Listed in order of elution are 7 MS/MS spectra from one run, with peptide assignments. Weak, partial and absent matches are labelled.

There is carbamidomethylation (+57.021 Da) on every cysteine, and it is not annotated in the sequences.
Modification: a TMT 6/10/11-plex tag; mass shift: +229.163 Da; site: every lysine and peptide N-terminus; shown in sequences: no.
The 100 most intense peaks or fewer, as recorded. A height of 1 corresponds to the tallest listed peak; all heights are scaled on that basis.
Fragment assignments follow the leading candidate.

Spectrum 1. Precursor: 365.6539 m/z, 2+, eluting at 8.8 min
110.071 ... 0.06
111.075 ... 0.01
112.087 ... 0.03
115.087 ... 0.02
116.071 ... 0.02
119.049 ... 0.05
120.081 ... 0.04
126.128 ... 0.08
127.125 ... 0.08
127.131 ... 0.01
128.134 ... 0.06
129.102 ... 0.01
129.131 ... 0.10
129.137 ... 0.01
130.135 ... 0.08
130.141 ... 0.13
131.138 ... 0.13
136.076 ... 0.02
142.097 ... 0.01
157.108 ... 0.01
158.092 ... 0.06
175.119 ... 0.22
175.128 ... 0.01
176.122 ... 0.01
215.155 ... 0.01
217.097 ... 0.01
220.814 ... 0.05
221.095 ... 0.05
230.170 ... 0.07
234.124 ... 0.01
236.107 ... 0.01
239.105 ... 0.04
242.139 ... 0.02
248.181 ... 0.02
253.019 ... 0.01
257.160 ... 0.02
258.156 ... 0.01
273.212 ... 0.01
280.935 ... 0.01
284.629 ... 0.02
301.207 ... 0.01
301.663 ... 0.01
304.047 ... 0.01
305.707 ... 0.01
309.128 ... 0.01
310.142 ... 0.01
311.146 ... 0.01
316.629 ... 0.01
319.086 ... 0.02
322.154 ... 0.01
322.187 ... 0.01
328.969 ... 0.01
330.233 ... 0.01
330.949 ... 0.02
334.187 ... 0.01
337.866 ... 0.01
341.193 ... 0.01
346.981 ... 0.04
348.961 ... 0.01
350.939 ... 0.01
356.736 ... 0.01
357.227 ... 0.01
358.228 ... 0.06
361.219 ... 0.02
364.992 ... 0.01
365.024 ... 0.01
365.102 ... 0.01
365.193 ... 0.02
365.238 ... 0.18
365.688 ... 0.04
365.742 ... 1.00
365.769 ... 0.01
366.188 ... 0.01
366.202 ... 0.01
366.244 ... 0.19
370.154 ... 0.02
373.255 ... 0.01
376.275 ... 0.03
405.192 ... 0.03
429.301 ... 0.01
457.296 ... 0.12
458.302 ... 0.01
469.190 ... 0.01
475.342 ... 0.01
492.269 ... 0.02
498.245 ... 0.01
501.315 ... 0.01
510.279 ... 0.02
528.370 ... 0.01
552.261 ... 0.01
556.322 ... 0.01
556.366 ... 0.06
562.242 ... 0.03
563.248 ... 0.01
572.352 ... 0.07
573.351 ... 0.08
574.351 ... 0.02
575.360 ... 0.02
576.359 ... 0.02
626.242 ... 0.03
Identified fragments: no ion series assigned
Top candidate: unknown

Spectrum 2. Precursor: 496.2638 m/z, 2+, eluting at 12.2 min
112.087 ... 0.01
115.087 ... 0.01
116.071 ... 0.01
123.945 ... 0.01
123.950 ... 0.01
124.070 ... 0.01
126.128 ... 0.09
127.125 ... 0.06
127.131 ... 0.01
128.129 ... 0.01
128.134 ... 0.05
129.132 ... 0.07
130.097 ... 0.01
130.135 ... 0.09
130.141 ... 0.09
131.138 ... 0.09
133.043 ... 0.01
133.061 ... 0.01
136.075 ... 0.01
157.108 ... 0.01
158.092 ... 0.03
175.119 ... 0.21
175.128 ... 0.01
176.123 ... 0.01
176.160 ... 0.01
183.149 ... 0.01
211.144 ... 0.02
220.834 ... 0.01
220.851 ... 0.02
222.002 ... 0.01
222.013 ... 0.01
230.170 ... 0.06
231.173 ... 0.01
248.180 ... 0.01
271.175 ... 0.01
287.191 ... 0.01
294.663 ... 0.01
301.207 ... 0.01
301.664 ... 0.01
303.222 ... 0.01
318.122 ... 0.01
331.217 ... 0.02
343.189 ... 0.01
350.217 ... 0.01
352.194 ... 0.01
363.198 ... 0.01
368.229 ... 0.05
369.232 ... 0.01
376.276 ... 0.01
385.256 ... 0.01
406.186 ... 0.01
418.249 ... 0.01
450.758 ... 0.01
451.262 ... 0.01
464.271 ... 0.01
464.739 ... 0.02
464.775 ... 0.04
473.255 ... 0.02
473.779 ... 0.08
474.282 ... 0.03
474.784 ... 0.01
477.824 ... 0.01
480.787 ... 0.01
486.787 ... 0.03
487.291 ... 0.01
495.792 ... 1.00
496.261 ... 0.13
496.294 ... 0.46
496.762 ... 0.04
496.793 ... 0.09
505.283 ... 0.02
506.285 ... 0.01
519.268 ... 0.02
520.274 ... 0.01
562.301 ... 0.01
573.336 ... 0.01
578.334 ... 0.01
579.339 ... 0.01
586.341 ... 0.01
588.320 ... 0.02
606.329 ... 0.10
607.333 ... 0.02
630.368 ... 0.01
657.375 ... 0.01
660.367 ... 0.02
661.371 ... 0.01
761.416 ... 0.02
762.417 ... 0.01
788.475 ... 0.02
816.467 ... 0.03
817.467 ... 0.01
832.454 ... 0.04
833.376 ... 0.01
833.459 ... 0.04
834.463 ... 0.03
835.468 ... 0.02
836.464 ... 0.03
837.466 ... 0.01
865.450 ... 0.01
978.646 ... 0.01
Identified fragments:
112.09: imm(R-17)
126.13: reporter
127.13: reporter
127.13: reporter
128.13: reporter
128.13: reporter
129.13: reporter
130.14: reporter
130.14: reporter
131.14: reporter
133.04: imm(C(cam))
157.11: y(1)-18
158.09: y(1)-17
175.12: y(1)
176.12: y(1) isotope
230.17: whole tag
231.17: whole tag isotope
301.21: b(1)
318.12: y(2)-17
406.19: y(3)
473.26: b(3)
496.26: parent^2
496.76: parent^2 isotope
519.27: y(4)
520.27: y(4) isotope
586.34: b(4)
657.38: b(5)
Top candidate: AGDLACR
ID confidence: 45%
Other contenders: anything else - 55%

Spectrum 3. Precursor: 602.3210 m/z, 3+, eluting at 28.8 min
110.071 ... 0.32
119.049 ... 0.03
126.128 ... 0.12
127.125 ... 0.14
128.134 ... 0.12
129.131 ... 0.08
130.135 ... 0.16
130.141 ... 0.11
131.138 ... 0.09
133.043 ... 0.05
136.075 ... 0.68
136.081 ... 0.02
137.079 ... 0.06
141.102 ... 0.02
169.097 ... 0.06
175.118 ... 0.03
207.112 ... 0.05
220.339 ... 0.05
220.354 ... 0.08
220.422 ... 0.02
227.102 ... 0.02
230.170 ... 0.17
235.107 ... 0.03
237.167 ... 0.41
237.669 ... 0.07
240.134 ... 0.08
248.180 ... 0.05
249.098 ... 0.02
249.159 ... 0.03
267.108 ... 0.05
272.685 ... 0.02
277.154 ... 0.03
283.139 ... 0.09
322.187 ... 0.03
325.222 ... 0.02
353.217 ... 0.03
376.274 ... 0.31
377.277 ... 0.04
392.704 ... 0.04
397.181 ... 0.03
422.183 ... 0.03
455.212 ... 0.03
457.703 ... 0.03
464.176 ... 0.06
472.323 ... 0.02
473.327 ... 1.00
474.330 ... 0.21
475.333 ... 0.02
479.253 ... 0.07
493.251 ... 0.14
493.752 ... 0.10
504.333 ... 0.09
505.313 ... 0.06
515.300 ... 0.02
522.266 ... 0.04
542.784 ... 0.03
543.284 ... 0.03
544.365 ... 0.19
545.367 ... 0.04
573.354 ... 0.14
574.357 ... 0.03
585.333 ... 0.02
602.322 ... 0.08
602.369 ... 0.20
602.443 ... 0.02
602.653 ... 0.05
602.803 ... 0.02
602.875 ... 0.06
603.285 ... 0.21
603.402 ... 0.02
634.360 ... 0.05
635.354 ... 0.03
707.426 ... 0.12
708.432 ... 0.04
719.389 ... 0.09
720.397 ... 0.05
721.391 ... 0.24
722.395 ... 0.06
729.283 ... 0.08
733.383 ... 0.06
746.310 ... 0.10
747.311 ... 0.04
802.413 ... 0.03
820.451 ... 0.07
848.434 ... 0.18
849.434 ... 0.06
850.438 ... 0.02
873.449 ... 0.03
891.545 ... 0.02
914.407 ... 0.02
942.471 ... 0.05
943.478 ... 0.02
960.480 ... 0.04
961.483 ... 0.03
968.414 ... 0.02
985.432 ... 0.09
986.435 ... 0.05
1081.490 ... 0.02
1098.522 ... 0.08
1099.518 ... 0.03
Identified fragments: no ion series assigned
Top candidate: no confident match

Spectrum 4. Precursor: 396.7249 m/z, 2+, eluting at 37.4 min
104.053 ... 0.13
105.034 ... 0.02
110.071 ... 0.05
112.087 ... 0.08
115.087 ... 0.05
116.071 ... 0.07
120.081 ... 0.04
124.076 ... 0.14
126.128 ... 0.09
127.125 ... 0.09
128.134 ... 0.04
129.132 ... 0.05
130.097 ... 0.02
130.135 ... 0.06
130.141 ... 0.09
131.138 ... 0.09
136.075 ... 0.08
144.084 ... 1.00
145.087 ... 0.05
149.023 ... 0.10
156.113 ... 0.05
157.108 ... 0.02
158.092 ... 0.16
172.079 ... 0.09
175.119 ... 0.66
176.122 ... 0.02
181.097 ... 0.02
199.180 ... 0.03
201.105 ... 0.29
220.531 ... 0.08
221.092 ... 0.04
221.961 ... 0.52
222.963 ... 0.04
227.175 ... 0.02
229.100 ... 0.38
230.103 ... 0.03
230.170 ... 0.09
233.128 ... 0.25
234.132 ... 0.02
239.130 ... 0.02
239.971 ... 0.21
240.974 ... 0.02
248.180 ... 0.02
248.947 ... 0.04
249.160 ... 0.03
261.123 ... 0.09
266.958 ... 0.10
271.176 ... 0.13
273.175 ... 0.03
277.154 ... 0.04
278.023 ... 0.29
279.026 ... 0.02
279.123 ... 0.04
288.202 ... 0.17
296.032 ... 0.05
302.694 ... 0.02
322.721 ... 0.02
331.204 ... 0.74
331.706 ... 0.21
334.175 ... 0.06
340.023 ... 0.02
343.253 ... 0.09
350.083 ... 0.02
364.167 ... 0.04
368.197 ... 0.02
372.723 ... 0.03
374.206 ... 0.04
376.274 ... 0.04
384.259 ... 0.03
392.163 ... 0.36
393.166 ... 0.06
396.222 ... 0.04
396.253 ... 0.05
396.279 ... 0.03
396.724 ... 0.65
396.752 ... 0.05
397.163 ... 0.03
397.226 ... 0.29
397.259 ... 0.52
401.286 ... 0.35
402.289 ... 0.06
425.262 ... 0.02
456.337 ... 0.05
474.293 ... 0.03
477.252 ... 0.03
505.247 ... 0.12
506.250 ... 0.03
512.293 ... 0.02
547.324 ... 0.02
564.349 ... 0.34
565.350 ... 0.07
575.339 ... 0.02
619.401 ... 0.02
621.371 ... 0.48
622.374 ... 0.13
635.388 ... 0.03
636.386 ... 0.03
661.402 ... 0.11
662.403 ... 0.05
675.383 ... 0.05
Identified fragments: no ion series assigned
Top candidate: no confident match

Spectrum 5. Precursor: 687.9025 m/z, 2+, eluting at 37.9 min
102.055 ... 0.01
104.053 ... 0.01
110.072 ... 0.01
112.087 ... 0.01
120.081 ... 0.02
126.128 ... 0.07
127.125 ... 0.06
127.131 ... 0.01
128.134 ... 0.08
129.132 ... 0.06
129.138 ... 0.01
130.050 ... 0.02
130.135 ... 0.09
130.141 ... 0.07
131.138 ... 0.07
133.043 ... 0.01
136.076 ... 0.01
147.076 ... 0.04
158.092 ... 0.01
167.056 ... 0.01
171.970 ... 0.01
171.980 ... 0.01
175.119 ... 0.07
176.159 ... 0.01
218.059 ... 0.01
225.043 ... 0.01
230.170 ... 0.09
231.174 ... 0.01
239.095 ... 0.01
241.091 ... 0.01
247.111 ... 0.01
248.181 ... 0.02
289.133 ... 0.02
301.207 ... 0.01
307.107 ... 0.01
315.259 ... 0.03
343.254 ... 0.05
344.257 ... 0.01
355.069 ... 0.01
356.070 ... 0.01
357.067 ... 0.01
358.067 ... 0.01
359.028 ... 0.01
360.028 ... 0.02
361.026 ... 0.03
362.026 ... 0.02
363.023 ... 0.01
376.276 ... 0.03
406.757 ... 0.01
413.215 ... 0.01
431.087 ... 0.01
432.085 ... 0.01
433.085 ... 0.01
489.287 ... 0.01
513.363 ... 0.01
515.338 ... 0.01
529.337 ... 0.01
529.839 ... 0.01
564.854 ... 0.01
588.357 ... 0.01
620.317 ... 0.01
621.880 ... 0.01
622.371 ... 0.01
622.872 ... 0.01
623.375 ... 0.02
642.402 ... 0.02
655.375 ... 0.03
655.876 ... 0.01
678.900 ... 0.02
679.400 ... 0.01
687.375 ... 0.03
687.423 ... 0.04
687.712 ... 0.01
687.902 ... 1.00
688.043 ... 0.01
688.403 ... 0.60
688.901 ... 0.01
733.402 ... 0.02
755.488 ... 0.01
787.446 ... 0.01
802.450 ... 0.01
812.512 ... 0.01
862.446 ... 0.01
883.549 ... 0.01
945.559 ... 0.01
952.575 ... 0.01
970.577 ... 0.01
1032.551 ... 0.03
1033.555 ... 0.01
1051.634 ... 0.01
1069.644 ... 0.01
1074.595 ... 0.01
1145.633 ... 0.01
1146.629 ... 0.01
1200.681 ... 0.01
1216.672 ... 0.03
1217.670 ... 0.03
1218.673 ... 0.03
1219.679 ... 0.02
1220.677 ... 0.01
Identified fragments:
112.09: imm(R-17)
120.08: imm(F)
126.13: reporter
127.13: reporter
127.13: reporter
128.13: reporter
129.13: reporter
129.14: reporter
130.14: reporter
130.14: reporter
131.14: reporter
158.09: y(1)-17
175.12: y(1)
230.17: whole tag
231.17: whole tag isotope
301.21: b(1)
413.22: y(4)-17
489.29: b(3)
588.36: b(4)
678.90: parent-18^2
679.40: parent-18^2 isotope
687.90: parent^2
688.40: parent^2 isotope
688.90: parent^2 2nd isotope
787.45: y(7)
945.56: b(7)
1074.60: y(10)
1200.68: b(10)
Top candidate: ATSVPLFPASR
ID confidence: 70%
Other contenders: anything else - 30%

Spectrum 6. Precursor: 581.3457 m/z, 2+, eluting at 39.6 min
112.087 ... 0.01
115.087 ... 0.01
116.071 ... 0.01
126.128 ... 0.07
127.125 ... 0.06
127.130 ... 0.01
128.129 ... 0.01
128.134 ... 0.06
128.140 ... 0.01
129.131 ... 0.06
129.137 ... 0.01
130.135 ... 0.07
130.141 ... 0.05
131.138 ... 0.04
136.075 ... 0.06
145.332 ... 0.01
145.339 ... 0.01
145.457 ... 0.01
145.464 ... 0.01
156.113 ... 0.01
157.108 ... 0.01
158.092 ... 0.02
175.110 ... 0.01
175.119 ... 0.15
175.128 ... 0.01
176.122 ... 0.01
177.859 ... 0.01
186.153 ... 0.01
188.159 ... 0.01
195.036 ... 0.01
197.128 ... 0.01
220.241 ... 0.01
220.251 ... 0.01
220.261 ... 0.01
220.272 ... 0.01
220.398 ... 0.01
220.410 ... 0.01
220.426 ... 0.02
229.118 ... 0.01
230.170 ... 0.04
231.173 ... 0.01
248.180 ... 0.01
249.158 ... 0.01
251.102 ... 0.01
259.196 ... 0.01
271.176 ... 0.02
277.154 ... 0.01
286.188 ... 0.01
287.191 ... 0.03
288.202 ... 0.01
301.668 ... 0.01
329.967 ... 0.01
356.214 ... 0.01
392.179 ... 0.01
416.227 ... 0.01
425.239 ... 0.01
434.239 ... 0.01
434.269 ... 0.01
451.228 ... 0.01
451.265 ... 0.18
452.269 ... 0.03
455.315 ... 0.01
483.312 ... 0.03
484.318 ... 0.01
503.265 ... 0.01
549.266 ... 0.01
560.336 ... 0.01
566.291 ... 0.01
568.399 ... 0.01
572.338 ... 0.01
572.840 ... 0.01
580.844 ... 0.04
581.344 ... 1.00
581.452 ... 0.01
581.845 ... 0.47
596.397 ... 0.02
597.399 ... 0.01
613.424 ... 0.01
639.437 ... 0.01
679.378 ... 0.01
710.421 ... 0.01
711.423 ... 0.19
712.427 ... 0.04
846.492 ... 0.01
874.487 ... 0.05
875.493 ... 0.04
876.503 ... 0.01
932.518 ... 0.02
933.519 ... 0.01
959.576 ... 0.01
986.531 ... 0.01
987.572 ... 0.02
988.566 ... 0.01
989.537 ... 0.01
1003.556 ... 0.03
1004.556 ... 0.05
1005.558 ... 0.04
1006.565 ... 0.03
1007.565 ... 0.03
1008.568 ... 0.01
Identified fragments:
112.09: imm(R-17)
126.13: reporter
127.13: reporter
127.13: reporter
128.13: reporter
128.13: reporter
128.14: reporter
129.13: reporter
129.14: reporter
130.14: reporter
130.14: reporter
131.14: reporter
136.08: imm(Y)
157.11: y(1)-18
158.09: y(1)-17
175.12: y(1)
176.12: y(1) isotope
197.13: int(PV)
229.12: int(LD)
230.17: whole tag
231.17: whole tag isotope
249.16: int(YL-28)
259.20: a(1)
271.18: y(2)-17
277.15: int(YL)
287.19: b(1)
288.20: y(2)
392.18: int(LDY)
425.24: int(PVLD)
434.24: y(3)-17
451.27: y(3)
452.27: y(3) isotope
455.32: a(3)
483.31: b(3)
484.32: b(3) isotope
549.27: y(4)-17
566.29: y(4)
568.40: a(4)
572.34: parent-18^2
572.84: parent-18^2 isotope
581.34: parent^2
581.85: parent^2 isotope
596.40: b(4)
597.40: b(4) isotope
679.38: y(5)
711.42: b(5)
712.43: b(5) isotope
846.49: a(6)
874.49: b(6)
875.49: b(6) isotope
876.50: b(6) 2nd isotope
959.58: a(7)
987.57: b(7)
Top candidate: GPVLDYLR
ID confidence: 95%
PTMs: only the fixed ones
Chemical formula: C51[13C]4H89N12[15N]O14
Error: +1.0 ppm
Matched intensity: 87%
Order taken from the database: P2-V3

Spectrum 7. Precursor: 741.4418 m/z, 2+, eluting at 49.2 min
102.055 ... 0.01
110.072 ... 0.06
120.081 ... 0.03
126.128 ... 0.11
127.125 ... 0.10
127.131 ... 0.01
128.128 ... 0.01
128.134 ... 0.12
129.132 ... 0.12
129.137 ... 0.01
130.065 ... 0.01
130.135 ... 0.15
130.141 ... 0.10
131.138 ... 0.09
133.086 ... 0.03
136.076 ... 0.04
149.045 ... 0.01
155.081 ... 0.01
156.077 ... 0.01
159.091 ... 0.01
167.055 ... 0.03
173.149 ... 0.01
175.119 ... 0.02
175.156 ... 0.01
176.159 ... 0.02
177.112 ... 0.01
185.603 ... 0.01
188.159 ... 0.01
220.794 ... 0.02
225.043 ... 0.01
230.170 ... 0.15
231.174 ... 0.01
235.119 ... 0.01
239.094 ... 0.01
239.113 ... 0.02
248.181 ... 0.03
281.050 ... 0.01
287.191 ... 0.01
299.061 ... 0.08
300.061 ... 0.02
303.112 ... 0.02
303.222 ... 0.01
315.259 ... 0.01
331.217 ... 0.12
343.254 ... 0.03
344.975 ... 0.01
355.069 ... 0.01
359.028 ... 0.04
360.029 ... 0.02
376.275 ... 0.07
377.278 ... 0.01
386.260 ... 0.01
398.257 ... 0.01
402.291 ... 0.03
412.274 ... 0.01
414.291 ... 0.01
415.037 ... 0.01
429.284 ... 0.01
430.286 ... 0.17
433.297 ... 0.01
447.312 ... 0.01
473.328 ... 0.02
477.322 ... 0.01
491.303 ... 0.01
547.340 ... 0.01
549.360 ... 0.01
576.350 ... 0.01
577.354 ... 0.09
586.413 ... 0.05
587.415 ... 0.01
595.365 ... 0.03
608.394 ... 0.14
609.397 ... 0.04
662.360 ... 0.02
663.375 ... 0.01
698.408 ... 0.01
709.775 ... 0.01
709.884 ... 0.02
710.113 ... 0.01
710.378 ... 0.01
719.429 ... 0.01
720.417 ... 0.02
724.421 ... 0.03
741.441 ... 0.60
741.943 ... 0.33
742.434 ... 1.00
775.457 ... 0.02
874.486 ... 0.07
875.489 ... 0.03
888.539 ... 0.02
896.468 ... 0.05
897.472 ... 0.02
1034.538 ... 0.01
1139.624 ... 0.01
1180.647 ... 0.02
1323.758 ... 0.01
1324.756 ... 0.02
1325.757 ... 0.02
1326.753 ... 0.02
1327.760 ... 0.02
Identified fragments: no ion series assigned
Top candidate: none found

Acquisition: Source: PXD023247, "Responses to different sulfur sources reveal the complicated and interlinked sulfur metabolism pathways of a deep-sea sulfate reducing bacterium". The sample was prepared from Oceanidesulfovibrio marinus. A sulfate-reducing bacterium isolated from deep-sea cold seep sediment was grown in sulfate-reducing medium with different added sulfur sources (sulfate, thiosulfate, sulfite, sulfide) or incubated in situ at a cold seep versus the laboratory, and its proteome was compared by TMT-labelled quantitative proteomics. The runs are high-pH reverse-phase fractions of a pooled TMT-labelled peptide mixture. Recorded for this sample: run type: fraction series; strain: CS1; material: cells. Digested with trypsin. Which instrument and fragmentation? Q Exactive Plus and HCD.